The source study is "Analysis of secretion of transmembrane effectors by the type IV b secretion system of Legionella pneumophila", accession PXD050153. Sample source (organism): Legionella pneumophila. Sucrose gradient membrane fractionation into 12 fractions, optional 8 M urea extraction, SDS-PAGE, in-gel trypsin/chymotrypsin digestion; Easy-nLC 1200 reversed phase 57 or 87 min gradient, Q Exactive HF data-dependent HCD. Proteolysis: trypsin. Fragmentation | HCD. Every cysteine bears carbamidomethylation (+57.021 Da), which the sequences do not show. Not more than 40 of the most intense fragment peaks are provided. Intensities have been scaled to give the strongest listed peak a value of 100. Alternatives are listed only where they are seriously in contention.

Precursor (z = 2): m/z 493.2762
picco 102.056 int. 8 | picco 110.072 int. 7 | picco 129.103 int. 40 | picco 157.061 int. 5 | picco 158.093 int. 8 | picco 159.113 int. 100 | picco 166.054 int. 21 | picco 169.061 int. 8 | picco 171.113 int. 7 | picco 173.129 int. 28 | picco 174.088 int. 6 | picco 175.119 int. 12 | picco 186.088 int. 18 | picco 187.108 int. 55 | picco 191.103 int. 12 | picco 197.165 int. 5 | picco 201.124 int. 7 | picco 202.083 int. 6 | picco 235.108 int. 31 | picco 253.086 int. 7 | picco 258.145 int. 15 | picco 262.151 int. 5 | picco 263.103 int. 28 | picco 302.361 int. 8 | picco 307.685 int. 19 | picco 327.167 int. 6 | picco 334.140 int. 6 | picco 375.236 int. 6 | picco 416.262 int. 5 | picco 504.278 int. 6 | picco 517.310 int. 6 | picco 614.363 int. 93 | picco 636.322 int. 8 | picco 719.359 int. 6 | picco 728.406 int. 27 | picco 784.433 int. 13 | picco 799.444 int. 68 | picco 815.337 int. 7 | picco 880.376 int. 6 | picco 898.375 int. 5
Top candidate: SVANPTLQR
Probability correct: 99%
Modifications: none
Precursor mass error: +2.6 ppm
Share of listed intensity explained: 59%
Backbone bonds with an ion: 6 of 8
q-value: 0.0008
Stretches of unproven order: S1-V2, L7-Q8
Annotated peaks:
158.093 y1-NH3
159.113 a2
171.113 internal-VA
175.119 y1
186.088 internal-AN
187.108 b2
258.145 b3
307.685 y5 2+
416.262 y3
517.310 y4
614.363 y5
728.406 y6
799.444 y7